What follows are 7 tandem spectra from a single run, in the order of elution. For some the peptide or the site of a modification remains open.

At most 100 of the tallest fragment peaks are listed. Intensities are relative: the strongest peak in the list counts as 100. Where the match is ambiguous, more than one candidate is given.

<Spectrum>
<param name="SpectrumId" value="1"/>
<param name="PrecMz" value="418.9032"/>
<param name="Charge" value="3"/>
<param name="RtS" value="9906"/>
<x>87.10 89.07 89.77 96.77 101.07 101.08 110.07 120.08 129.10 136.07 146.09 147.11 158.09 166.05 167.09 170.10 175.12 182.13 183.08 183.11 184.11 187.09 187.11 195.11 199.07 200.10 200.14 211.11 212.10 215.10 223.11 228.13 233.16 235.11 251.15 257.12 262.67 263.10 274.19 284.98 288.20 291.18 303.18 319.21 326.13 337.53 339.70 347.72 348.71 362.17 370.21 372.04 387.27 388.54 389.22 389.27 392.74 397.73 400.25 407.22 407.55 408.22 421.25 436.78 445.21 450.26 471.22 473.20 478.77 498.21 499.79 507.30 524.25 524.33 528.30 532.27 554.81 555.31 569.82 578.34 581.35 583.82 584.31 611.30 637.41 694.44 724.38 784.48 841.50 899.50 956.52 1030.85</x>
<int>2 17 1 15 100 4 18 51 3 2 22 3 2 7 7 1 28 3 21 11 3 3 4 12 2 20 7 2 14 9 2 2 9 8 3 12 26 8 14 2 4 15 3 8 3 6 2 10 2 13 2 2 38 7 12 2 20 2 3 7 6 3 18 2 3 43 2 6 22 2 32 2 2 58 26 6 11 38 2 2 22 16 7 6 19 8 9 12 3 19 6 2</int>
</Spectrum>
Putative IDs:
#1 (cam)-AQVDFIHLVR - 45%
#2 AQVD(cam)FIHLVR - 25%
The doubt is over which residue is modified.
Marked peaks under the best match:
- y_1, 175.12
- y_2, 274.19
- y_3, 387.27
- y_4, 524.33
- y_4²⁺, 262.67
- y_5, 637.41
- y_5²⁺, 319.21
- y_6, 784.48
- y_6²⁺, 392.74
- y_7, 899.50
- y_7²⁺, 450.26
- y_8²⁺, 499.79
- b_2, 257.12
- b_4, 471.22
- y_1-NH3, 158.09
- y_4-NH3, 507.30
- y_9-H2O²⁺, 554.81
- y_9-NH3²⁺, 555.31
- a_1, 101.07
- int(VD-CO), 187.11
- int(QV-CO), 200.14
- int(VD), 215.10
- int(QV), 228.13
- int(DF-CO), 235.11
- int(IH), 251.15
- int(DF), 263.10
- int(VDF), 362.17
- imm(H), 110.07
- imm(F), 120.08

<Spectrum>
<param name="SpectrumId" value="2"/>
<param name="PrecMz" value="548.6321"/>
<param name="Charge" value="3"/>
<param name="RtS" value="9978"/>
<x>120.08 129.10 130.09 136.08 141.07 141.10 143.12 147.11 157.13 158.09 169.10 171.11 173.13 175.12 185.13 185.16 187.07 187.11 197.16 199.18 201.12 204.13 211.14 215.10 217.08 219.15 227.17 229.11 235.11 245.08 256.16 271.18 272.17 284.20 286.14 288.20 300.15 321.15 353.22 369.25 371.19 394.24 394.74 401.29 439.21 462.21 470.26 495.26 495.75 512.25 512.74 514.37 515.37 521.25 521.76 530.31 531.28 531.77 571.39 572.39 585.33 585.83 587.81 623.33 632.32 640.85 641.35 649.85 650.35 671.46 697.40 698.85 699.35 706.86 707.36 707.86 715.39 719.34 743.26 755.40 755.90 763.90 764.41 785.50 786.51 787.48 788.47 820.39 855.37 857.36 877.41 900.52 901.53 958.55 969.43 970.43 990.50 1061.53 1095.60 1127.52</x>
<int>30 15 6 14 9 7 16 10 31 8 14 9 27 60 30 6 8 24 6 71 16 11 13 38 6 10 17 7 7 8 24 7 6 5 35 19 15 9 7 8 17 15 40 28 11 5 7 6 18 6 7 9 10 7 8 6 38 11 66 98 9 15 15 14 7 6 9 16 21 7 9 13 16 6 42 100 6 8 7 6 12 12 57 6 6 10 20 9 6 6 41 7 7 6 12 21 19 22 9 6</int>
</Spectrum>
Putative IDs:
#1 VDALAIAIGTSHGAYK(cam) - 30%
#2 VDALAIAIGTSH(cam)GAYK - 20%
The doubt is over which residue is modified.
Marked peaks under the best match:
- y_1, 204.13
- y_4, 495.26
- y_5, 632.32
- y_6, 719.34
- y_7, 820.39
- y_8, 877.41
- y_8²⁺, 439.21
- y_9, 990.50
- y_9²⁺, 495.75
- y_10, 1061.53
- y_11²⁺, 587.81
- y_12²⁺, 623.33
- y_14²⁺, 715.39
- b_2, 215.10
- b_3, 286.14
- b_5, 470.26
- y_15-H2O²⁺, 763.90
- y_15-NH3²⁺, 764.41
- a_2, 187.11
- int(ALA), 256.16
- int(DAL), 300.15
- int(ALAI), 369.25
- int(DALA), 371.19
- imm(Y), 136.08

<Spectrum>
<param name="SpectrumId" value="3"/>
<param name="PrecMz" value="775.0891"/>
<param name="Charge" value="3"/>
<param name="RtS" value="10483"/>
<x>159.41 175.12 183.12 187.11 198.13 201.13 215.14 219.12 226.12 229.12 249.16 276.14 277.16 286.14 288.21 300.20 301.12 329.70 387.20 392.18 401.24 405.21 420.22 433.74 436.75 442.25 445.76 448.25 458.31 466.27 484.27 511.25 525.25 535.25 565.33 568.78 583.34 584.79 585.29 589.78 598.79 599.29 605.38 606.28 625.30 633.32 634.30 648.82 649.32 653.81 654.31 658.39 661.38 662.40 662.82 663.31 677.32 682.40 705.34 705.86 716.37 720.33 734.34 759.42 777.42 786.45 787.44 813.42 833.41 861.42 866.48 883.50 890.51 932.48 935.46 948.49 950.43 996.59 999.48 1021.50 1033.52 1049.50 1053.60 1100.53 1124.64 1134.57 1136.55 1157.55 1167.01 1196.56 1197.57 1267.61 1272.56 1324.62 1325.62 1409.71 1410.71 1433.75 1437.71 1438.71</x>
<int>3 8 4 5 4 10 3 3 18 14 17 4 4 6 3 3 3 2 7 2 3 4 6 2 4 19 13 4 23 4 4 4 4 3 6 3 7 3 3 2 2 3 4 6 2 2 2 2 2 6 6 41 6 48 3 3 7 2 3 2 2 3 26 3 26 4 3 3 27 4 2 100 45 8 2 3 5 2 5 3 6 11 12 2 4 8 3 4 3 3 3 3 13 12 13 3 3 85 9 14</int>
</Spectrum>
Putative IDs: none found

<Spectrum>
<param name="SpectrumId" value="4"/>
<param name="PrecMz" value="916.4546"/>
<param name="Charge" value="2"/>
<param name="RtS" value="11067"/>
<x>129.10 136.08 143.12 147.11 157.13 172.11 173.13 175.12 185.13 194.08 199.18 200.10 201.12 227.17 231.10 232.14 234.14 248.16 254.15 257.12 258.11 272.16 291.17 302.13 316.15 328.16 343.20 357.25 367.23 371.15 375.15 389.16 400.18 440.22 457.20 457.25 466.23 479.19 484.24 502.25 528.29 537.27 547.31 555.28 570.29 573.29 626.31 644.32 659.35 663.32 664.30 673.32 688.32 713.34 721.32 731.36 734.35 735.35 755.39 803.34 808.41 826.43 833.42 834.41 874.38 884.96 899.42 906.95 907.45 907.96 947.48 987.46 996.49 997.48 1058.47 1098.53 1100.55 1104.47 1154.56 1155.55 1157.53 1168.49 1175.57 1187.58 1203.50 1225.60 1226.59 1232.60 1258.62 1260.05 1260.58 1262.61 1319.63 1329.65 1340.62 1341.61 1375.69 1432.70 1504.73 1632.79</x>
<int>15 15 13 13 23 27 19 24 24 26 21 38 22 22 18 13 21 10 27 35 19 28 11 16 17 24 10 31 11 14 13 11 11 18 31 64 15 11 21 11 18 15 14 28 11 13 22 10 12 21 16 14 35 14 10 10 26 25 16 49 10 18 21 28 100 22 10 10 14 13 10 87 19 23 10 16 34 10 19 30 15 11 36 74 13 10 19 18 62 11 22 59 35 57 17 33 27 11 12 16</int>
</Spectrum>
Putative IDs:
#1 (cam)-AAGAELSGDEDLVEAISK - 35%
Marked peaks:
- y_1, 147.11
- y_2, 234.14
- y_5, 547.31
- y_11, 1175.57
- y_12, 1262.61
- y_13, 1375.69
- y_14, 1504.73
- y_16, 1632.79
- b_2, 200.10
- b_3, 257.12
- b_4, 328.16
- b_5, 457.20
- b_6, 570.29
- y_1-H2O, 129.10
- y_10-H2O, 1100.55
- a_2, 172.11
- precursor-H2O²⁺, 907.45

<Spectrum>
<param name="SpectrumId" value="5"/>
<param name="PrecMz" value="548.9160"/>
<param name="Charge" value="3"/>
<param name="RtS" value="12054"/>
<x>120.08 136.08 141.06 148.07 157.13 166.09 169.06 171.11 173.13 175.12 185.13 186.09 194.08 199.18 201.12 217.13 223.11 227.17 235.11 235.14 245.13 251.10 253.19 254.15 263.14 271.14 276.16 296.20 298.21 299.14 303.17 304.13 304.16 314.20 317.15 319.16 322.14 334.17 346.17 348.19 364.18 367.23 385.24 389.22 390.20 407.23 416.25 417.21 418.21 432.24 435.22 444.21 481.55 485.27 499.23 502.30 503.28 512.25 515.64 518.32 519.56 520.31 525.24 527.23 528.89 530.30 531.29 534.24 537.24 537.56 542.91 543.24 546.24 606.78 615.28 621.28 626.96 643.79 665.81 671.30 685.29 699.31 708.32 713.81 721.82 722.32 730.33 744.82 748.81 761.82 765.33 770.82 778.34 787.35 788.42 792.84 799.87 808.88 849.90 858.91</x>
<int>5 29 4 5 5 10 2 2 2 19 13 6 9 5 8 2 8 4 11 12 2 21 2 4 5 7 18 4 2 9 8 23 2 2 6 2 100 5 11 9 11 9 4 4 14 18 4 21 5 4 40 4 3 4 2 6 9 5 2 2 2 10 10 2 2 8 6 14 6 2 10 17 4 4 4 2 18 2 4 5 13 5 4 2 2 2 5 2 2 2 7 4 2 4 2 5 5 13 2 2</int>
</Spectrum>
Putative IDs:
#1 ANETMGIALGMIETR with a calcium ion in place of two protons (+37.947 Da); the site is not settled - 25%
Marked peaks:
- y_1, 175.12
- y_2, 276.16
- y_11²⁺, 615.28
- y_12²⁺, 665.81
- y_12³⁺, 444.21
- y_13²⁺, 730.33
- y_14²⁺, 787.35
- y_14³⁺, 525.24
- b_2, 186.09
- y_9-H2O²⁺, 512.25
- y_11-NH3²⁺, 606.78
- y_13-NH3²⁺, 721.82
- b_2-NH3, 169.06
- b_7-H2O, 699.31
- precursor-H2O³⁺, 542.91
- precursor-NH3³⁺, 543.24
- y_13-NH3²⁺ iso1, 722.32

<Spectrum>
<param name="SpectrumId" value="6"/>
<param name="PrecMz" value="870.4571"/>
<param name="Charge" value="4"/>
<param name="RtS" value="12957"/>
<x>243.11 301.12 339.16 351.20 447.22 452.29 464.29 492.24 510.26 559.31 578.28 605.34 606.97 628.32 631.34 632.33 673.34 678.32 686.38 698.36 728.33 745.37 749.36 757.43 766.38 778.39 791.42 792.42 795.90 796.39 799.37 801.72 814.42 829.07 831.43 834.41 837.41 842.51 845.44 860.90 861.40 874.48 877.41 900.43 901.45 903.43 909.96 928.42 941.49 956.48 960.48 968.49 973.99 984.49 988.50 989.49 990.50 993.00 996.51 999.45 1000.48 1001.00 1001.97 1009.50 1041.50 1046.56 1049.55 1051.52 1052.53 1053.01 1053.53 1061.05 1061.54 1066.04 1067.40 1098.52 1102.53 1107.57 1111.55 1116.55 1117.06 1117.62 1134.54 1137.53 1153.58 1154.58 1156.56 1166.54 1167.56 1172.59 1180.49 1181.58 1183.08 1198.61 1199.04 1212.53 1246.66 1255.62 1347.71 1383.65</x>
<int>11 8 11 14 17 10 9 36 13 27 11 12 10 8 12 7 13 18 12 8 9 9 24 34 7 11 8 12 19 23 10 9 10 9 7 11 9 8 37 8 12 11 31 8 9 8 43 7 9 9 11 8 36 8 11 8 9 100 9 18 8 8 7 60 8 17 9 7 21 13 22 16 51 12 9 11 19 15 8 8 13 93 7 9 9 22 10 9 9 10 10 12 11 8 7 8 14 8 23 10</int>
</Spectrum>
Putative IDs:
#1 VILAESQGHHVQFSGVEQALTEPDTNLLLFGK with an M+1 precursor - 90%
Formula: C156H245N41O49
Share of listed intensity explained: 32%
Residues whose order the peaks leave open: V1-L3, A4-G15, P23-L28, F30-K32
Marked peaks:
- y_3, 351.20
- y_4, 464.29
- y_10, 1117.62
- y_10²⁺, 559.31
- y_11, 1246.66
- y_12, 1347.71
- y_29³⁺, 1051.52
- b_15²⁺, 795.90
- b_16²⁺, 845.44
- b_17²⁺, 909.96
- b_17³⁺, 606.97
- b_18²⁺, 973.99
- b_19²⁺, 1009.50
- b_19³⁺, 673.34
- b_20²⁺, 1066.04
- b_11-NH3, 1154.58
- b_19-NH3²⁺, 1001.00
- b_21-H2O²⁺, 1107.57
- b_22-NH3²⁺, 1172.59
- b_15²⁺ iso1, 796.39

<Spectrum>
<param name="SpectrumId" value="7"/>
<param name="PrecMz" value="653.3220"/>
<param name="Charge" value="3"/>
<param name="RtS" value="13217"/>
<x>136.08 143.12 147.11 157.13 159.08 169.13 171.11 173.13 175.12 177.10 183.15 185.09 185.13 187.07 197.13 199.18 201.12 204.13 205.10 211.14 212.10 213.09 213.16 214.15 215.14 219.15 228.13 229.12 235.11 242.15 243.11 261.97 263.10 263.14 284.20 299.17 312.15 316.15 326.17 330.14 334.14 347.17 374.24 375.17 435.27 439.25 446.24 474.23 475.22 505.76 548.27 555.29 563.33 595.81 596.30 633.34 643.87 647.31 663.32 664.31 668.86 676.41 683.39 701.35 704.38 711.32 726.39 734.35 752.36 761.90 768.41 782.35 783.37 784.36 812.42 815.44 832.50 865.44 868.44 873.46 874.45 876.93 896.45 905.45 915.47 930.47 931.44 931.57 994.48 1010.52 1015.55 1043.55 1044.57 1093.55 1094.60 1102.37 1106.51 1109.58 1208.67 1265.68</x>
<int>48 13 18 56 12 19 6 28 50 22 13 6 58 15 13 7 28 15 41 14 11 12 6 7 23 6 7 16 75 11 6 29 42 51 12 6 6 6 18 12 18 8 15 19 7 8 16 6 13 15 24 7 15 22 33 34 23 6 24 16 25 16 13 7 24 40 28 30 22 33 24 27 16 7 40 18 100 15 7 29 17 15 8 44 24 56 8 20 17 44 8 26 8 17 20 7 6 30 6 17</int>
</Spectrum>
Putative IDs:
#1 FGETDAAGVVHFYQLFR with an M+1 precursor - 99%
Formula: C92H129N23O25
Share of listed intensity explained: 30%
Residues whose order the peaks leave open: L15-F16
Marked peaks:
- y_1, 175.12
- y_3, 435.27
- y_4, 563.33
- y_5, 726.39
- y_6, 873.46
- y_7, 1010.52
- y_7²⁺, 505.76
- y_8, 1109.58
- y_8²⁺, 555.29
- y_9, 1208.67
- y_10, 1265.68
- y_10²⁺, 633.34
- y_11²⁺, 668.86
- y_12²⁺, 704.38
- y_13²⁺, 761.90
- y_14²⁺, 812.42
- y_15²⁺, 876.93
- y_16²⁺, 905.45
- b_2, 205.10
- b_3, 334.14
- y_16-H2O²⁺, 896.45
- a_2, 177.10
- precursor-NH3³⁺, 647.31
- int(AGV), 228.13
- int(AAGV), 299.17
- imm(Y), 136.08

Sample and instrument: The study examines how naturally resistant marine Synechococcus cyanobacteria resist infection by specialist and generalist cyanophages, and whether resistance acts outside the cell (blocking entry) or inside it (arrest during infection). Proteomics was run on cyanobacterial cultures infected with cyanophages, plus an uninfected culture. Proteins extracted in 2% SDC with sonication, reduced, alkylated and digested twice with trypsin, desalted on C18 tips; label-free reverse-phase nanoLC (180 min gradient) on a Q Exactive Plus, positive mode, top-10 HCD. Recorded for this sample: organism: Synechococcus; treatment: cyanophage infection. For digestion, trypsin was used. Fragmentation = HCD.